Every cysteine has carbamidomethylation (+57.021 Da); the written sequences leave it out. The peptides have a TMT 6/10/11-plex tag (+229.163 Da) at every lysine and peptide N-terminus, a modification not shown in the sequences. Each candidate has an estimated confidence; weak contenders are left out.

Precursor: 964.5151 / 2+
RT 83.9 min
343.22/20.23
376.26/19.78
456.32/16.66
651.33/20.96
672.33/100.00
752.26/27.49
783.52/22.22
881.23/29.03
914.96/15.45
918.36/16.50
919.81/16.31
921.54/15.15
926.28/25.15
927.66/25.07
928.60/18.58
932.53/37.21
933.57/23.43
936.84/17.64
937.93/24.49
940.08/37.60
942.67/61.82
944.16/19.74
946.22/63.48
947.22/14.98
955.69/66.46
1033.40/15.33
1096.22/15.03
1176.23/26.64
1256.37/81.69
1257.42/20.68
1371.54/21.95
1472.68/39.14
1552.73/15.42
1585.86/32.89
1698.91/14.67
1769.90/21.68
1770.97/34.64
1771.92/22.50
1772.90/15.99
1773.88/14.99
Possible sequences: {"LLTDCNTETFQK": "99%"}
Precursor error: +1.5 ppm | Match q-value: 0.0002 | Organism: Homo sapiens | Observed mass: 1927.016 Da | Residues whose order the peaks leave open: F10-Q11
Fragment ions:
b1 343.22
y1 376.26
b2 456.32
y3 651.33
b4 672.33
y4 752.26
y5 881.23
a6 918.36
b6 946.22
b6 13C 947.22
precursor-H2O^2 955.69
y7 1096.22
y8 1256.37
y8 13C 1257.42
y9 1371.54
y10 1472.68
b11 1552.73
y11 1585.86

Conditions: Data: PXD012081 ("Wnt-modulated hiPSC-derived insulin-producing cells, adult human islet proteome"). The sample originates from Homo sapiens. Sample conditions: run type: fraction series; material: hiPSC-derived pancreatic endocrine cells and adult pancreatic islets (mixed in TMT pool); extract: basic pH reversed-phase peptide fraction. The peptides result from digestion with trypsin. Run on Orbitrap Fusion, fragmented with CID. Fragment m/z values are accurate only to about 0.5.